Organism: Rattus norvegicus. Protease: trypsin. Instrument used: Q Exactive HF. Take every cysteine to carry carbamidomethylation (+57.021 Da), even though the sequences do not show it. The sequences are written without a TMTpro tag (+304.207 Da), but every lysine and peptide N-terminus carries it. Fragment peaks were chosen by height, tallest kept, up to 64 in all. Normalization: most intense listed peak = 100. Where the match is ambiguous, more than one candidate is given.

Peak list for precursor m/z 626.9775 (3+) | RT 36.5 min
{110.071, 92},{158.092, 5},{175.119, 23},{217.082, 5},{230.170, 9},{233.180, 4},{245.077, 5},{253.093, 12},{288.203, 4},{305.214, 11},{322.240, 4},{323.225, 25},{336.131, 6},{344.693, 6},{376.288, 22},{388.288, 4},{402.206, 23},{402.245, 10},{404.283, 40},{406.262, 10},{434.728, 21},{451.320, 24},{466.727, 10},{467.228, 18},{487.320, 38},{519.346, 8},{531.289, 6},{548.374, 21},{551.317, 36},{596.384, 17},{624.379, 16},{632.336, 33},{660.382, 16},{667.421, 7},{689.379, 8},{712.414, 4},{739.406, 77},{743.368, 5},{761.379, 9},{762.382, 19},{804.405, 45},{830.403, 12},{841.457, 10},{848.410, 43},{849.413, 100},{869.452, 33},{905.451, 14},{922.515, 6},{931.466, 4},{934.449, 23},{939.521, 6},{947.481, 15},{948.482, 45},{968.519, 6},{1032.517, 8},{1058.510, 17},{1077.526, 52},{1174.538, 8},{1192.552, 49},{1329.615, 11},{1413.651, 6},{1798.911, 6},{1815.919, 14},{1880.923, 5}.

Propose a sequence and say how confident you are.
VM(+15.99)HDEVSETENIR
Probability correct: 0.99

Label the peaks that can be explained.
110.071 Imm-H; 158.092 y(1)-NH3; 175.119 y(1); 288.203 y(2); 305.214 intact tag; 344.693 b(3) 2+; 376.288 a(1); 402.206 b(4) 2+; 402.245 y(3); 404.283 b(1); 466.727 b(5) 2+; 487.320 b(2)-CH4SO; 531.289 y(4); 551.317 b(2); 624.379 b(3)-CH4SO; 632.336 y(5); 660.382 a(3); 739.406 b(4)-CH4SO; 743.368 y(6)-H2O; 761.379 y(6); 830.403 y(7)-H2O; 848.410 y(7); 947.481 y(8); 1058.510 y(9)-H2O

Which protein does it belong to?
Ras-specific guanine nucleotide-releasing factor 1 (Rasgrf1, P28818), residues 422 to 434.

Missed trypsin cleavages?
It has none.

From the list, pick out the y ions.
y1, y2, y3, y4, y5, y6, y7 and y8.

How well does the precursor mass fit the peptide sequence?
The calculated value is m/z 626.9777, and the resulting error is -0.4 ppm.